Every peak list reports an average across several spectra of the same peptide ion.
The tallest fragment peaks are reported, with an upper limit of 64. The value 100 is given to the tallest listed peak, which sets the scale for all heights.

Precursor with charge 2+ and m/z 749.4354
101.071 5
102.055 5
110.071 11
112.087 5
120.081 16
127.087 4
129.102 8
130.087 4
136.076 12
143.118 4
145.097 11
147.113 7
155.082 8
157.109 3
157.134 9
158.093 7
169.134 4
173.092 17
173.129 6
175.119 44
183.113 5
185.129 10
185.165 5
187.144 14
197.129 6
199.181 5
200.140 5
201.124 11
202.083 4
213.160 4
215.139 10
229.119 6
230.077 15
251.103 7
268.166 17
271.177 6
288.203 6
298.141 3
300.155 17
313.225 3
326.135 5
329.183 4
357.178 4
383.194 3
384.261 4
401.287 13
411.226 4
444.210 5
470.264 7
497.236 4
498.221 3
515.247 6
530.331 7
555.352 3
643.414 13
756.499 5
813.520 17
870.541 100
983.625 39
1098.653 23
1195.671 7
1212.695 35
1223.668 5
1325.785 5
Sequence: ATINDIGGILELIR (prob. 0.99)
Explained intensity: 73%
From protein: Amino-acid acetyltransferase (argA, P0A6C5)
Fragment assignments: y8 870.541, y1 175.119, y9 983.625, y11 1212.695, y10 1098.653, b3-H2O 268.166, b2 173.092, y7 813.520, ND internal 230.077, TI-CO internal 187.144, y5 643.414, y3 401.287, a2 145.097, DI-CO internal 201.124, TI internal 215.139, b2-H2O 155.082, y4 530.331, y11-NH3 1195.671, y1-NH3 158.093, b5 515.247, TI-H2O internal 197.129, DI internal 229.119, y2-NH3 271.177, y2 288.203, y12 1325.785, immonium E 102.055, y6 756.499, immonium R-NH3 112.087, TIND internal 444.210, b5-H2O 497.236, y3-NH3 384.261, ND-CO internal 202.083, TIN internal 329.183, b4-NH3 383.194, b5-NH3 498.221, y1-H2O 157.109

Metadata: Organism: Escherichia coli. Fragmentation used: HCD.